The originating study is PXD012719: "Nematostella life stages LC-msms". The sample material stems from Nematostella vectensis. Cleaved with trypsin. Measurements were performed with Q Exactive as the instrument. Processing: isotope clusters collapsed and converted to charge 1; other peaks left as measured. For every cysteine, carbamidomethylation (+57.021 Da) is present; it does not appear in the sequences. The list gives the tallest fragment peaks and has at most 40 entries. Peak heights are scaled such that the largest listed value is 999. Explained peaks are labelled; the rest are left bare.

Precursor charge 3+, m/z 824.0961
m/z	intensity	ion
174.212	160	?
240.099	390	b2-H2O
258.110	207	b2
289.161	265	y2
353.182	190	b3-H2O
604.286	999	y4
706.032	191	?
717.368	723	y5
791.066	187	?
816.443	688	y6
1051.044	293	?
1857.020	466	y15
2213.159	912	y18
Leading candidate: EQLDQLQSGWKDLLVLWENR - very likely, 90%
Error: +0.5 ppm | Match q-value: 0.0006 | Organism: Nematostella vectensis | Observed mass: 2469.266 Da | Order not shown by the fragments: E1-Q2, L3-Q5, L6-L14, W17-E18, N19-R20